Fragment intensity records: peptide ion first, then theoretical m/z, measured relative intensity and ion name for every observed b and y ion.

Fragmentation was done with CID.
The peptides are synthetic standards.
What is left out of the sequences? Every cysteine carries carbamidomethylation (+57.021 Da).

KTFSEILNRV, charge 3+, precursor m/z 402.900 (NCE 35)
118.0863, 5 y1+; 189.1128, 5 b3++; 194.6188, 14 y3++; 230.1499, 8 b2+; 251.1608, 405 y4++; 274.1874, 30 y2+
297.1501, 50 b5++; 307.7029, 311 y5++; 353.6921, 323 b6++; 372.2242, 67 y6++; 377.2183, 22 b3+; 388.2303, 917 y3+
410.2342, 236 b7++; 415.7402, 10 y7++; 464.2504, 21 b4+; 467.2556, 28 b8++; 489.2744, 12 y8++; 501.3144, 999 y4+
539.7982, 11 y9++; 545.3062, 171 b9++; 593.2930, 667 b5+; 614.3984, 78 y5+; 706.3770, 416 b6+; 743.4410, 1 y6+
819.4611, 6 b7+

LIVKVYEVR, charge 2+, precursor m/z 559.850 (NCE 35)
175.1190, 118 y1+; 227.1754, 295 b2+; 274.1874, 792 y2+; 277.2072, 2 b5++; 326.2438, 116 b3+; 333.1845, 9 y5++
397.2320, 198 y6++; 403.2299, 162 y3+; 423.2602, 6 b7++; 446.7662, 810 y7++; 454.3388, 93 b4+; 503.3082, 126 y8++
553.4072, 191 b5+; 566.2933, 359 y4+; 665.3617, 999 y5+; 716.4705, 106 b6+; 793.4567, 575 y6+; 845.5131, 628 b7+
892.5251, 547 y7+; 944.5815, 87 b8+; 1005.6091, 12 y8+

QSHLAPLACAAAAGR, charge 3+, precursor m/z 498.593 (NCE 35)
152.0924, 1 y3++; 175.1190, 17 y1+; 216.0979, 2 b2+; 223.1295, 11 y5++; 232.1404, 184 y2+; 258.6481, 34 y6++
269.1426, 3 b5++; 303.1775, 303 y3+; 317.6690, 13 b6++; 338.6634, 288 y7++; 353.1568, 7 b3+; 374.1819, 727 y8++
374.2110, 727 b7++; 374.2146, 727 y4+; 409.7296, 249 b8++; 445.2518, 640 y5+; 466.2408, 29 b4+; 479.2504, 107 y10++
489.7449, 688 b9++; 514.7689, 26 y11++; 516.2889, 457 y6+; 525.2635, 999 b10++; 537.2780, 49 b5+; 560.7820, 931 b11++
571.3110, 5 y12++; 596.3006, 541 b12++; 631.8192, 424 b13++; 634.3307, 5 b6+; 639.8404, 9 y13++; 660.3299, 30 b14++
676.3195, 154 y7+; 747.3566, 108 y8+; 747.4148, 108 b7+; 818.4519, 139 b8+; 957.4935, 1 y10+; 978.4825, 22 b9+
1049.5197, 3 b10+